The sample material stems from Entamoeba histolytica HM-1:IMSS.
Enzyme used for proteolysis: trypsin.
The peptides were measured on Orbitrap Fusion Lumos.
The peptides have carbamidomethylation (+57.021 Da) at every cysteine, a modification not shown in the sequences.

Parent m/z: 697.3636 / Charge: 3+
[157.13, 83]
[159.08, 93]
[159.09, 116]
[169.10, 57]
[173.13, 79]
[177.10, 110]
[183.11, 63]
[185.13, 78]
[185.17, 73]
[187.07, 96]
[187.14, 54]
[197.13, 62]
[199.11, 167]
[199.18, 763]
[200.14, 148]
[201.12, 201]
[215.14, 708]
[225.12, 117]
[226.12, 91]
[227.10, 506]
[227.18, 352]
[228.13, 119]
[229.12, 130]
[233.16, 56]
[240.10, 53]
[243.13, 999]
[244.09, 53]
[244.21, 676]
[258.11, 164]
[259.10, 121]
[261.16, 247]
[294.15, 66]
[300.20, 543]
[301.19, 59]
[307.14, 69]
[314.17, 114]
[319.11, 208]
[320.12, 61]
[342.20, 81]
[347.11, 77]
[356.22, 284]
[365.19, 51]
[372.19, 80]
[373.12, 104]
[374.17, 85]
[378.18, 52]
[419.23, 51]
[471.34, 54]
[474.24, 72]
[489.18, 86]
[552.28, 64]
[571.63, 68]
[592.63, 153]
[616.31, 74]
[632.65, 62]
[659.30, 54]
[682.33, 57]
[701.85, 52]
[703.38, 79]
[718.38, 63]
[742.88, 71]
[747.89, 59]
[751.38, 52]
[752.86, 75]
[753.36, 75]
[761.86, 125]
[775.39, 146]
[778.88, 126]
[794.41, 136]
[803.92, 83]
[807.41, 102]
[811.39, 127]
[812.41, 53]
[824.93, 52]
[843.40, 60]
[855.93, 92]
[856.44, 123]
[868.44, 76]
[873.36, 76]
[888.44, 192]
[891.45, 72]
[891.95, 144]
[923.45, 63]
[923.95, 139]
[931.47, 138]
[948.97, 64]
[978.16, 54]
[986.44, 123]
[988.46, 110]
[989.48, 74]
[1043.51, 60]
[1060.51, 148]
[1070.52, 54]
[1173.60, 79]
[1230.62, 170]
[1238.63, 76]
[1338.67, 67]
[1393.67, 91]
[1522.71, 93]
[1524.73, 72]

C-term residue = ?
K (lysine).

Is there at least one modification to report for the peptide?
No reportable modification.

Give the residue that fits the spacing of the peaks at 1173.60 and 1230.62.
Taking the difference yields 57.02, in agreement with glycine (G), residue mass 57.02.

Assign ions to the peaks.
[(261.16, "y2"), (552.28, "y4"), (794.41, "y6"), (931.47, "y7"), (1060.51, "y8"), (1173.60, "y9"), (1230.62, "y10"), (1393.67, "y11"), (1522.71, "y12"), (761.86, "y12 2+"), (811.39, "y13 2+"), (227.18, "b2"), (356.22, "b3"), (372.19, "y3-NH3"), (752.86, "y12-H2O 2+"), (753.36, "y12-NH3 2+"), (923.45, "y15-H2O 2+"), (923.95, "y15-NH3 2+"), (199.18, "a2"), (342.20, "ELV internal")]

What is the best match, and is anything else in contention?
IIELVEYGIEHLEYQNK [0.99]

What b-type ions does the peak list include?
b2 and b3.

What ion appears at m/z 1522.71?
Identity of m/z 1522.71: y12 - the last 12 residues (EYGIEHLEYQNK), charge 1+.

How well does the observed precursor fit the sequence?
Calc. m/z 697.3650, error -2.0 ppm.